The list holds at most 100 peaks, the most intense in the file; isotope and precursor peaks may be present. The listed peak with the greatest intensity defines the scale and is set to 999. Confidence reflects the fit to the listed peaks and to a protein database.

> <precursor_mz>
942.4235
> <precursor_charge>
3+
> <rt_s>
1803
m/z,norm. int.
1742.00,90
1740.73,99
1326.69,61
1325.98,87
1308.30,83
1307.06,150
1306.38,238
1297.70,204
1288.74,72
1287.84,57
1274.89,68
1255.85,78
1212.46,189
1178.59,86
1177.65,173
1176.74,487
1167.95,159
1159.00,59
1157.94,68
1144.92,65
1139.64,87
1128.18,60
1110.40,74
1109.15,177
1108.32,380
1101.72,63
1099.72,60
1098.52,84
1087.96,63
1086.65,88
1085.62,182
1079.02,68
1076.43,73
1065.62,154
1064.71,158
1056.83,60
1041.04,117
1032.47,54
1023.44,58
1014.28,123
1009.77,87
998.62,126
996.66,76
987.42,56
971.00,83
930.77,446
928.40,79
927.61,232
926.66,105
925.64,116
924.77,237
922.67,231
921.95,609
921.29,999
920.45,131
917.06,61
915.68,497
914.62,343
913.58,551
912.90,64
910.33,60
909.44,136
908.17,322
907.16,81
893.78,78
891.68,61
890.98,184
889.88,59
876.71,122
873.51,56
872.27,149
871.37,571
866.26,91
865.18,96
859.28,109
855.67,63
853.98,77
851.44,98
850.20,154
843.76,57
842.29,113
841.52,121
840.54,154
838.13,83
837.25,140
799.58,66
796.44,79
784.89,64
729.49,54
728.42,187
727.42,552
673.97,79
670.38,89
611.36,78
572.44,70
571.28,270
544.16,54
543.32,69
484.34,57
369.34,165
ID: TITSAHSTSTSTSM[+15.9949]ESDSASLGVSDHGR [99%]
Mods: oxidation on M14; Bond coverage: 18 of 27; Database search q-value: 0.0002; Protein match: Brefeldin A-inhibited guanine nucleotide-exchange protein 3 (Arfgef3, Q3UGY8); Order taken from the database: T1-I2, S9-T10, T12-D17, H26-R28
Peak annotations:
y7	727.42
y23²⁺	1176.74
y22²⁺	1108.32
y5	571.28
y26²⁺	1306.38
y9	927.61
y24²⁺	1212.46
y7 M+1	728.42
y11	1085.62
y3	369.34
y21²⁺	1064.71
y8	840.54
y10	998.62
y20²⁺	1014.28
y17²⁺	876.71
b21-H2O²⁺	1041.04
b17	1740.73
y6	670.38
y11 M+1	1086.65
b6	611.36
y25²⁺	1255.85
b26-H2O²⁺	1288.74
y5 M+1	572.44
y11²⁺	543.32
b8	799.58
b23²⁺	1128.18
y4	484.34
b10	987.42

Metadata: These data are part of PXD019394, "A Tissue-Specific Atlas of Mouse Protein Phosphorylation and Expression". The sample derives from Mus musculus. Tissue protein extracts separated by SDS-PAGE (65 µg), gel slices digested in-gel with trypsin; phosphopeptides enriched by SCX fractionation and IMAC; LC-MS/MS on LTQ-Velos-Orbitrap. The sample: run type: fraction series; material: brain; extract: whole proteome, in-gel tryptic digest; fraction: 2. Digestion enzyme: trypsin. Acquired with CID fragmentation. Fragment m/z values are accurate only to about 0.5.